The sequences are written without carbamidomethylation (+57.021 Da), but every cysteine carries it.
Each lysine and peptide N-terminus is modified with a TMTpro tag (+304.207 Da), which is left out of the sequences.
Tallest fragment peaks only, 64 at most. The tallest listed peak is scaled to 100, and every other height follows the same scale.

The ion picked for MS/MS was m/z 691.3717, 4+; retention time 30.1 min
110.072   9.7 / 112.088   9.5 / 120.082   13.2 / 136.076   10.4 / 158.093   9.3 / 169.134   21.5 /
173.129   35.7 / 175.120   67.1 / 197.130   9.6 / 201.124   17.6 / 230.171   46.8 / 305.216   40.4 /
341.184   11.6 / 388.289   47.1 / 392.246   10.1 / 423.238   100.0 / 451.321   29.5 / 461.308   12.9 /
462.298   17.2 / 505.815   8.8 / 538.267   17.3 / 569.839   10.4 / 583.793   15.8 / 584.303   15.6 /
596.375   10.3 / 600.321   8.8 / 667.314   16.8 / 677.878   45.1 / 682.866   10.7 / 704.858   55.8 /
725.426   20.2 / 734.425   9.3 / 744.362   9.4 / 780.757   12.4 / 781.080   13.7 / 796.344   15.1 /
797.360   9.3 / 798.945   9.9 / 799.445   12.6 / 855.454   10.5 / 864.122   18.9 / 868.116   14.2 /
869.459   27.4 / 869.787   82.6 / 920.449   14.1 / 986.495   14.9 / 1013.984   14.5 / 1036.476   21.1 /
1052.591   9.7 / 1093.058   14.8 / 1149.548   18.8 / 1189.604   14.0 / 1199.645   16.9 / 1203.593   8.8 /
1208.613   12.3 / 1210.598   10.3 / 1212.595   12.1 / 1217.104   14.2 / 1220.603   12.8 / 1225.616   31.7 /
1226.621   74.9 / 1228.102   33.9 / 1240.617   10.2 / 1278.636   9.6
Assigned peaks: y1 +R = 175.120; y3 +FT = 423.238; y4 +D = 538.267; y5 +E = 667.314; y6 +E = 796.344; y9²⁺ +ITR = 583.793; y11²⁺ +IE = 704.858; y15²⁺ = 920.449; b3²⁺ +KGE = 462.298; b4²⁺ +S = 505.815; b5²⁺ +Q = 569.839; b7²⁺ +TD = 677.878; b8²⁺ +I = 734.425; b9²⁺ +E = 798.945; b15³⁺ = 780.757; y1-NH3 = 158.093; y8-NH3 = 1036.476; y9-NH3 = 1149.548; b8-H2O²⁺ = 725.426; imm(R-NH3) = 112.088; imm(F) = 120.082; cleaved tag = 305.216; b9²⁺ iso1 = 799.445
ID: KGESQTDIEITREEDFTR, 99%
PTMs: only the fixed ones
Precursor mass error: +7.1 ppm
Intensity explained: 41%
Cleavages seen: 11 of 17
Species: Mus musculus

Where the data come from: The sample was sourced from Mus musculus. Experimental condition: material: medial prefrontal cortex. Enzymatic digestion was performed using trypsin. The instrument was Orbitrap Fusion Lumos.